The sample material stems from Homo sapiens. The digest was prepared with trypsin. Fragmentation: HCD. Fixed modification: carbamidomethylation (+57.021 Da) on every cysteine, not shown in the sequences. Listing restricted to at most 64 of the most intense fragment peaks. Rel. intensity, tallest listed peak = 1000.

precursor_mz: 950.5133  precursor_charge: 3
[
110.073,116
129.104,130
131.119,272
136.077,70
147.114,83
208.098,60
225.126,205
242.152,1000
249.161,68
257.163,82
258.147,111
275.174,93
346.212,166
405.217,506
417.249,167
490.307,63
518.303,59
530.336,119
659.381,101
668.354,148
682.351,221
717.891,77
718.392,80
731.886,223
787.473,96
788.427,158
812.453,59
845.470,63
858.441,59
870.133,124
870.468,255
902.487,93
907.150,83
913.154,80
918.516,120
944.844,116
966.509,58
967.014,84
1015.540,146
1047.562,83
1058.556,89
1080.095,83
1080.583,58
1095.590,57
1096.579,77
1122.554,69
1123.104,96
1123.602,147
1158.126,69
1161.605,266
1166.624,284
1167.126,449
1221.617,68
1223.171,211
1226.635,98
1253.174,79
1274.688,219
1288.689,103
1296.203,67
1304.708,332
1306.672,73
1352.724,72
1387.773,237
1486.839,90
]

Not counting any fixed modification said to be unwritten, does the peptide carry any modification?
The answer is no.

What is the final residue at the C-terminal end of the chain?
Lysine, symbol K.

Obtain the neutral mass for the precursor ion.
By the relation M = (m/z − 1.00728) × 3, M is 2848.518 Da.

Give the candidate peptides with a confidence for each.
LQYLSSKFQMHVLLNEMKELAAQK, probability 0.99

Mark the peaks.
b2: 242.152
b3: 405.217
y20++ isotope: 1167.126
y22++: 1304.708
y20++: 1166.624
y10: 1161.605
y22+++ isotope: 870.468
y12: 1387.773
b12++: 731.886
b11++: 682.351
y11: 1274.688
y21++: 1223.171
b2-NH3: 225.126
y4: 417.249
y3: 346.212
b13++: 788.427
y19++ isotope: 1123.602
y17++: 1015.540
y1-H2O: 129.104
y22+++: 870.133
y8: 918.516
y5: 530.336
immonium H: 110.073
p-NH3+++: 944.844
y2-NH3: 258.147
y6: 659.381
b10: 1226.635
y19++: 1123.104
y7: 787.473
y2: 275.174
y13: 1486.839
b16++ isotope: 967.014
y1: 147.114
y9: 1047.562
y2-H2O: 257.163
immonium Y: 136.077
a4: 490.307
y14++: 812.453
b4: 518.303
b16++: 966.509
b9: 1095.590